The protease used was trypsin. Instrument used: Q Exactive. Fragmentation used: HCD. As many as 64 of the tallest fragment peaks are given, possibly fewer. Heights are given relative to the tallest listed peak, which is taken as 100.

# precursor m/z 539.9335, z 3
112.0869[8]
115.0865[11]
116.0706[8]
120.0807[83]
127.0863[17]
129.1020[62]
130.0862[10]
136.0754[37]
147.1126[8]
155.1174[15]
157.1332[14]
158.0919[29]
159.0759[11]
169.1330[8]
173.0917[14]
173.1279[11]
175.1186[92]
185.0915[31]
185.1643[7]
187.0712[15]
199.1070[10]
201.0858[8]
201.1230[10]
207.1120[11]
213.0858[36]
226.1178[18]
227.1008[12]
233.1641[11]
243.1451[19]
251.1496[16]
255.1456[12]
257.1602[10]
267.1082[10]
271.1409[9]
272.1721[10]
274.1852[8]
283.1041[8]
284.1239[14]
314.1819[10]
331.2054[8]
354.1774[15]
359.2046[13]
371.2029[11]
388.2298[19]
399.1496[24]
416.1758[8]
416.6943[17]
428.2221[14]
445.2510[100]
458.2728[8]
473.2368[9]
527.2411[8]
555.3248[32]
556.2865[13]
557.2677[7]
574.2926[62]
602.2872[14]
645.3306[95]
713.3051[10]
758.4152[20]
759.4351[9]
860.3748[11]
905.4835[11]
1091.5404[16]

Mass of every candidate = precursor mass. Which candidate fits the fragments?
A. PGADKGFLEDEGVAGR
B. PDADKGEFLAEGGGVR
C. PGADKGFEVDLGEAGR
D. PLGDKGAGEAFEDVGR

B

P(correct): 99%
Assignments: 175.1186 (y1); 274.1852 (y2); 331.2054 (y3); 388.2298 (y4); 445.2510 (y5); 574.2926 (y6); 645.3306 (y7); 758.4152 (y8); 905.4835 (y9); 1091.5404 (y11); 213.0858 (b2); 284.1239 (b3); 399.1496 (b4); 527.2411 (b5); 713.3051 (b7); 860.3748 (b8); 158.0919 (y1-NH3); 257.1602 (y2-NH3); 314.1819 (y3-NH3); 371.2029 (y4-NH3); 428.2221 (y5-NH3); 556.2865 (y6-H2O); 557.2677 (y6-NH3); 185.0915 (a2); 159.0759 (internal DA-CO); 173.0917 (internal AE-CO); 187.0712 (internal DA); 201.0858 (internal AE); 271.1409 (internal GGGV); 112.0869 (imm. R-NH3); 120.0807 (imm. F)